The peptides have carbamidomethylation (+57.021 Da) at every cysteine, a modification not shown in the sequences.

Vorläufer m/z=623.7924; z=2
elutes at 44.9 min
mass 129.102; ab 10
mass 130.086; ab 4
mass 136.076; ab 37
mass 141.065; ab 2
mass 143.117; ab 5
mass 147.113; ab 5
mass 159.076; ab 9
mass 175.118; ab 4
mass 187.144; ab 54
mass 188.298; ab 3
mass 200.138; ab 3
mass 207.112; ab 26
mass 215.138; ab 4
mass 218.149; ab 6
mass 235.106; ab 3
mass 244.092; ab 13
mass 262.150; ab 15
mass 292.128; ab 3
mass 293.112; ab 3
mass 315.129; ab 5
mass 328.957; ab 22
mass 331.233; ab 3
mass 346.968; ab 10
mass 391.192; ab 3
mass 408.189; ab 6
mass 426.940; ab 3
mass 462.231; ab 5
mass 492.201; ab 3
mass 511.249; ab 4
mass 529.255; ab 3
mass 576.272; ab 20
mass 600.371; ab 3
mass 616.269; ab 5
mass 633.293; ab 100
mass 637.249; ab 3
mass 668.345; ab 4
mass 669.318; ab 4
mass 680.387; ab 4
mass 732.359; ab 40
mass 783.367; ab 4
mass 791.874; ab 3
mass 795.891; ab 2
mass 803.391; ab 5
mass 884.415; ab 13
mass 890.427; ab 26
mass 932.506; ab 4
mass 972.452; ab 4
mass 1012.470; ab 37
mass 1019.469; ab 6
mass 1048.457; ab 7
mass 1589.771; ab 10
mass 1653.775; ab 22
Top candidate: AYGATDFICTK (prob. 99%)
PTMs: only the fixed ones; Monoisotopic mass: 1245.5700 Da; Precursor mass error: +0.2 ppm; Explained intensity: 25%; Backbone bonds with an ion: 7 of 10; Protein match: Enoyl reductase (ER) domain-containing protein (GSPATT00010437001, A0CTT6); Location: 225-235; Residues the ladder does not order: A1-Y2, F7-I8, C9-T10
Interpreted peaks: 147.11 y1, 408.19 y3, 668.35 y5, 783.37 y6, 884.42 y7, 1012.47 y9, 235.11 b2, 292.13 b3, 129.10 y1-18, 130.09 y1-17, 207.11 a2, 136.08 Imm-Y

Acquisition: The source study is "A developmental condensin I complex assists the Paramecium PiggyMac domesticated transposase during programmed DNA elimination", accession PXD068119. This sample is of Paramecium tetraurelia origin. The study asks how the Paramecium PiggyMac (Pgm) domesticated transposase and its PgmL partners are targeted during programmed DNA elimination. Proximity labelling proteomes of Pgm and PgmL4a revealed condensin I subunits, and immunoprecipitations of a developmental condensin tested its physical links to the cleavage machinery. Digested with trypsin. Which instrument? timsTOF Pro 2.